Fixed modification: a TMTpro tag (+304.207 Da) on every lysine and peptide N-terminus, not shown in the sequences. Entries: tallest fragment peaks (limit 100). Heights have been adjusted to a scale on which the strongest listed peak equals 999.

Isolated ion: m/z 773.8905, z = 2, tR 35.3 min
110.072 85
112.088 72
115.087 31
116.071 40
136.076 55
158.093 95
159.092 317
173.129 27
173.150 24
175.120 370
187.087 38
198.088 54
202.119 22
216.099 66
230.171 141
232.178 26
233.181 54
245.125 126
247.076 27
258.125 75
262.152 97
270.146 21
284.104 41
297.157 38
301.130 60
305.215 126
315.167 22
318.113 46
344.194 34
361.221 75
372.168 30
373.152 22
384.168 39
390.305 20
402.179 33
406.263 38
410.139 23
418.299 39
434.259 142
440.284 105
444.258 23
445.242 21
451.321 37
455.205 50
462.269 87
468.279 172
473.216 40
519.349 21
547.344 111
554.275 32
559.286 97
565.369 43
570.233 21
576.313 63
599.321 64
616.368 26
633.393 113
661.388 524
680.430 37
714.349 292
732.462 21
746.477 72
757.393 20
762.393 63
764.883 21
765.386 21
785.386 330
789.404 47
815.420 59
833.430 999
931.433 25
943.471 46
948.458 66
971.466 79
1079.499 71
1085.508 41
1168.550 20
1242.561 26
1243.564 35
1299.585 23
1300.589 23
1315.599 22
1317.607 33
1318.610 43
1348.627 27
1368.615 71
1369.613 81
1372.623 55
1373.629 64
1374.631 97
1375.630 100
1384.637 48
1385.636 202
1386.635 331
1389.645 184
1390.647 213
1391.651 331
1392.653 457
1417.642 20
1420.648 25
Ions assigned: 175.120 [y1], 262.152 [y2], 361.221 [y3], 462.269 [y4], 576.313 [y5], 762.393 [y6], 833.430 [y7], 948.458 [y8], 1079.499 [y9], 468.279 [b1], 599.321 [b2], 714.349 [b3], 785.386 [b4], 971.466 [b5], 1085.508 [b6], 158.093 [y1-17], 245.125 [y2-17], 344.194 [y3-17], 444.258 [y4-18], 445.242 [y4-17], 559.286 [y5-17], 815.420 [y7-18], 931.433 [y8-17], 1168.550 [b7-18], 440.284 [a1], 757.393 [a4], 943.471 [a5], 764.883 [p-18(2+)], 198.088 [NT-18 internal], 216.099 [NT internal], 247.076 [MD internal], 258.125 [AW internal], 297.157 [NTV-18 internal], 301.130 [WN internal], 315.167 [NTV internal], 318.113 [MDA internal], 372.168 [AWN internal], 373.152 [DAW internal], 384.168 [WNT-18 internal], 402.179 [WNT internal], 473.216 [AWNT internal], 112.088 [imm. R-17], 136.076 [imm. Y], 159.092 [imm. W], 305.215 [tag ion], 765.386 [p-18(2+) iso1]
Plausible peptides:
- YMDAWNTVSR - firm
Modified residues: only the fixed ones
Formula: C62[13C]7H104N16[15N]2O20S
Theoretical neutral mass: 1545.7571 Da
Precursor mass error: +6.1 ppm
Share of listed intensity explained: 51%
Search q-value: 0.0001
Source protein: Mitochondrial import inner membrane translocase subunit Tim13 (Timm13, P62075)
Organism: Mus musculus
Measured neutral mass: 1545.766 Da
Order not shown by the fragments: none

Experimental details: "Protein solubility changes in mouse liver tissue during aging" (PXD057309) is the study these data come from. This one is from Mus musculus. The digesting enzyme was trypsin. Instrument used: Orbitrap Exploris 480. Fragmentation used: HCD.